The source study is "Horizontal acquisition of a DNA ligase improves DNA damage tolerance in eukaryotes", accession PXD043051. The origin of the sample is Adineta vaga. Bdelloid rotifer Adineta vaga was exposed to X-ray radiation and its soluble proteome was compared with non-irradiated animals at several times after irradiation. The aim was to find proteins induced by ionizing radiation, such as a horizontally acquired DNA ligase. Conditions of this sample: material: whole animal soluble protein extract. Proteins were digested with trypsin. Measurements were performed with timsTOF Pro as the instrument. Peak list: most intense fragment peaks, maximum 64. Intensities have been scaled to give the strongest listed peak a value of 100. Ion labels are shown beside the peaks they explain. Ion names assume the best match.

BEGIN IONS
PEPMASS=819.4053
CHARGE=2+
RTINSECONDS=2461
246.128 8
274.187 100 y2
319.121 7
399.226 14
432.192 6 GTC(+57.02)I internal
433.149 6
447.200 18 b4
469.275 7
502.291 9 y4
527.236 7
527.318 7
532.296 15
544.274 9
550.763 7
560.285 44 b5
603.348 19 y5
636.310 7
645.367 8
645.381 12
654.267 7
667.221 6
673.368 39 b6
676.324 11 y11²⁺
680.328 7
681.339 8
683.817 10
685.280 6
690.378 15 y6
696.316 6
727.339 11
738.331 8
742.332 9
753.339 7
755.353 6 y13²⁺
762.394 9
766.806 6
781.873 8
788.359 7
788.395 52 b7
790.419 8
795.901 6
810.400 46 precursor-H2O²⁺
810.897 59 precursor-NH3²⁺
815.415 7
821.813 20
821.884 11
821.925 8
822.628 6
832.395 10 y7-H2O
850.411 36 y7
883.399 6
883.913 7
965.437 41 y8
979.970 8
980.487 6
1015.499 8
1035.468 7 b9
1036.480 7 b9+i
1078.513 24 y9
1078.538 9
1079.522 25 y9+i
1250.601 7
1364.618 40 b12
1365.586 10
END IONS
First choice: KGTC(+57.02)IIDC(+57.02)STIDVR, 0.99
Molecular formula: C66H116N20O24S2; Mass error: +2.9 ppm; Precursor neutral mass: 1636.796 Da